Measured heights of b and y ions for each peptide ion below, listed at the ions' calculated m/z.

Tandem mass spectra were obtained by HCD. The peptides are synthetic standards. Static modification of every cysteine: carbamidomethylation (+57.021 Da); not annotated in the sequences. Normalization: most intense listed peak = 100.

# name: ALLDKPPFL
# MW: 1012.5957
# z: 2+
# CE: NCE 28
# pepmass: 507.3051
peak_mz	abundance	ion
132.10	7	y1
185.13	52	b2
279.17	2	y2
298.21	4	b3
368.22	4	b7^2
376.22	2	y3
413.24	2	b4
415.24	11	y7^2
471.79	2	y8^2
473.28	91	y4
541.33	1	b5
601.37	17	y5
638.39	3	b6
716.40	56	y6
829.48	100	y7
882.51	6	b8
942.57	1	y8

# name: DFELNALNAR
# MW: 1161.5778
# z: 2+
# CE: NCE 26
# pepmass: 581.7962
peak_mz	abundance	ion
175.12	4	y1
246.16	7	y2
263.10	60	b2
329.69	2	y6^2
360.20	22	y3
386.23	2	y7^2
392.15	63	b3
450.75	3	y8^2
473.28	32	y4
505.23	8	b4
524.28	1	y9^2
544.32	37	y5
619.27	2	b5
658.36	100	y6
690.31	7	b6
771.45	68	y7
803.39	1	b7
900.49	47	y8

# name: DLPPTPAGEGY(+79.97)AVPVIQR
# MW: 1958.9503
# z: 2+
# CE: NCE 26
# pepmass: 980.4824
peak_mz	abundance	ion
326.17	1	b3
416.26	1	y3
612.38	8	y5
718.85	6	y13^2
817.90	1	y15^2
866.43	100	y16^2
1082.54	1	y9
1268.60	1	y11
1348.58	2	b13
1436.69	6	y13
1634.79	2	y15

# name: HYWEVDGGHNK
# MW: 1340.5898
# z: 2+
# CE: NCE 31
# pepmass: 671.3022
peak_mz	abundance	ion
147.11	7	y1
261.16	19	y2
301.13	100	b2
398.21	10	y3
455.24	3	y4
487.21	10	b3
512.26	29	y5
541.23	4	b9^2
598.25	15	b10^2
602.77	3	y10^2
616.25	11	b4
627.28	12	y6
726.35	16	y7
830.35	13	b6
855.40	23	y8
944.39	16	b8
1041.47	83	y9
1081.45	3	b9
1204.54	36	y10

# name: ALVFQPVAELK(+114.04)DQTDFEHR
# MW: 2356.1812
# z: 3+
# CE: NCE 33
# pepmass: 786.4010
peak_mz	abundance	ion
175.12	20	y1
185.13	72	b2
284.20	45	b3
312.18	28	y2
431.27	7	b4
441.22	9	y3
559.32	3	b5
588.29	27	y4
645.30	8	y9^2
701.84	10	y10^2
703.32	12	y5
766.36	6	y11^2
801.88	24	y12^2
804.36	19	y6
851.41	6	y13^2
899.94	100	y14^2
932.42	28	y7
1037.50	8	y16^2
1047.45	47	y8
1289.59	29	y9
1402.67	17	y10
1531.71	11	y11
1602.75	14	y12
1798.87	8	y14

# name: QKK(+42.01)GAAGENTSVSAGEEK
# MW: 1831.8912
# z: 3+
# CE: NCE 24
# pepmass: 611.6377
peak_mz	abundance	ion
147.11	3	y1
276.16	9	y2
313.68	3	b6^2
360.18	2	y7^2
406.72	11	b8^2
427.27	2	b3
454.22	6	y9^2
462.22	16	y4
463.74	18	b9^2
511.24	10	y10^2
514.26	30	b10^2
533.26	21	y5
557.78	17	b11^2
607.31	13	b12^2
620.29	100	y6
650.83	4	b13^2
686.35	3	b14^2
719.36	57	y7
779.38	2	b16^2
788.88	8	y16^2
806.39	80	y8
812.43	10	b8
907.44	24	y9
926.47	3	b9
1021.48	15	y10

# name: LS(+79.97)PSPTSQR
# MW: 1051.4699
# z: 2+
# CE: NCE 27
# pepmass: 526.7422
peak_mz	abundance	ion
175.12	10	y1
281.09	37	b2
294.66	31	y5^2
303.18	2	y2
338.17	2	y6^2
386.70	67	y7^2
390.21	5	y3
465.17	2	b4
470.20	4	y8^2
491.26	5	y4
588.31	100	y5
675.34	47	y6
772.39	86	y7
939.39	5	y8

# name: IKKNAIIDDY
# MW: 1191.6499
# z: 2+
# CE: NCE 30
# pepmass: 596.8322
peak_mz	abundance	ion
182.08	97	y1
242.19	18	b2
297.11	88	y2
334.73	15	b6^2
370.28	9	b3
391.27	12	b7^2
412.14	29	y3
448.78	47	b8^2
484.32	9	b4
506.30	100	b9^2
525.22	18	y4
540.29	29	y9^2
555.36	32	b5
668.45	88	b6
781.53	59	b7
896.56	29	b8
951.48	44	y8
1011.58	32	b9
1079.57	18	y9

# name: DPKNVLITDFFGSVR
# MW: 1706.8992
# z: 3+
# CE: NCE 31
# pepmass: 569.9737
peak_mz	abundance	ion
175.12	8	y1
283.16	4	y5^2
334.19	4	b6^2
356.69	8	y6^2
361.22	5	y3
418.24	100	y4
441.26	4	b8^2
455.22	7	b4
554.29	17	b5
565.31	82	y5
667.38	34	b6
712.38	41	y6
780.46	25	b7
827.40	33	y7
881.51	9	b8
928.45	29	y8
996.54	17	b9
1143.60	7	b10

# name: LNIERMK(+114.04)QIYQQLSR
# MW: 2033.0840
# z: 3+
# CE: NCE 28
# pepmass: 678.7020
peak_mz	abundance	ion
175.12	12	y1
228.13	71	b2
262.15	9	y2
341.22	9	b3
375.24	11	y3
397.71	4	y6^2
470.26	6	b4
500.27	12	b7^2
503.29	22	y4
564.30	23	b8^2
620.85	24	b9^2
631.35	50	y5
702.38	9	b10^2
757.40	12	b6
766.41	9	b11^2
782.92	11	y11^2
794.42	89	y6
830.44	6	b12^2
847.44	45	y12^2
903.99	100	y13^2
907.50	31	y7
961.01	56	y14^2
999.54	12	b7
1035.56	25	y8
1127.60	9	b8